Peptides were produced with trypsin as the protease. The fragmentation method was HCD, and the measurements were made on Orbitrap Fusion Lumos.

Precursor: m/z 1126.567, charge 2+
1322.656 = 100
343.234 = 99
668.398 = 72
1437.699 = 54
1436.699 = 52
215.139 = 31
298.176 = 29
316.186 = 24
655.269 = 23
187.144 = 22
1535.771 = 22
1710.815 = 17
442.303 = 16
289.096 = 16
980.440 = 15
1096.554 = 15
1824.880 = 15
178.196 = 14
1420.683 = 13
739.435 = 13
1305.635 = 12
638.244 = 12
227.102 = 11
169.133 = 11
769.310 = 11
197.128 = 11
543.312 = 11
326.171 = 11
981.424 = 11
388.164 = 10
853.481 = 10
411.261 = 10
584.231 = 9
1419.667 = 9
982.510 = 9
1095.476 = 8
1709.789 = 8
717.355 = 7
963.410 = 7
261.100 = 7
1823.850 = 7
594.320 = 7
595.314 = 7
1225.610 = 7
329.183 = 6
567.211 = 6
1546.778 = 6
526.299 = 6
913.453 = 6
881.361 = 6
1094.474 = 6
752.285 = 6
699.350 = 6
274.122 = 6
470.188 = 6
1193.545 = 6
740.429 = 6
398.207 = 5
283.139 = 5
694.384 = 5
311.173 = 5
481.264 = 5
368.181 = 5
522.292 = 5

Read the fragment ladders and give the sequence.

The precursor appears at m/z 1126.567 with charge 2+; its neutral mass is 2251.119 Da.

y series, read from the C-terminus, beginning at water plus a proton (19.018):
y? 343.234: +324.216 = an unassigned stretch
y? 442.303: +99.069 = V
y? 668.398: +226.095 = tentatively E + P, order unknown
y? 739.435: +71.037 = A
y? 853.481: +114.046 = N
y? 982.510: +129.029 = E
y? 1096.554: +114.044 = N
y? 1225.610: +129.056 = E
y? 1322.656: +97.046 = P
y? 1436.699: +114.043 = N
y? 1535.771: +99.072 = V
y? 1823.850: +288.079 = tentatively C(+57.02) + Q, order unknown
What is left from the last y ion to MH+: 428.28 = an unassigned stretch

b series, reading in from the N-terminus, initial value a proton (1.007):
b2 215.139: +214.132 = tentatively L/I + T, order unknown
b3 316.186: +101.047 = T
b5 543.312: +227.126 = tentatively A + R, or L/I + N, or Q + V, order unknown
b? 717.355: +174.043 = an unassigned stretch

Joining the ladders at b 316.186 and y 1823.850: 113.10 = L/I
Joining the ladders at b 543.312 and y 1823.850: 114.03 = N

Reading, N- to C-terminus: [gap 214.132]TLN[gap 174.043]VNPENENA[gap 226.095]V[gap 324.216] (unresolved stretches are given as masses). I and L are not distinguished.

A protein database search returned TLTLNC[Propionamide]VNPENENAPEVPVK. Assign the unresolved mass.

214.132 = TL (calculated 214.132)
174.043 = C[Propionamide] (calculated 174.046)
226.095 = PE (calculated 226.095)
324.216 = PVK (calculated 324.216)
Calculated mass 2251.115 Da; observed 2251.119 Da.

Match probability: 0.90
Ion assignments: 187.14 -> a2, 197.13 -> b2-H2O, 215.14 -> b2, 227.10 -> int PE, 261.10 -> int NC[Propionamide]-CO, 274.12 -> int C[Propionamide]V, 283.14 -> int NAP, 289.10 -> int NC[Propionamide], 298.18 -> b3-H2O, 311.17 -> int VNP, 316.19 -> b3, 326.17 -> int PEV, 329.18 -> int TLN, 343.23 -> y3, 388.16 -> int NC[Propionamide]V, 411.26 -> b4-H2O, 442.30 -> y4, 470.19 -> int PENE, 522.29 -> int PEVPV, 543.31 -> b5, 584.23 -> int PENEN, 655.27 -> int PENENA, 668.40 -> y6, 699.35 -> b6-H2O, 717.36 -> b6, 739.44 -> y7, 853.48 -> y8, 913.45 -> b8-NH3, 982.51 -> y9, 1096.55 -> y10, 1225.61 -> y11, 1305.64 -> y12-NH3, 1322.66 -> y12, 1419.67 -> y13-NH3, 1420.68 -> y13-NH3 M+1, 1436.70 -> y13, 1437.70 -> y13 M+1, 1535.77 -> y14, 1709.79 -> y15, 1823.85 -> y16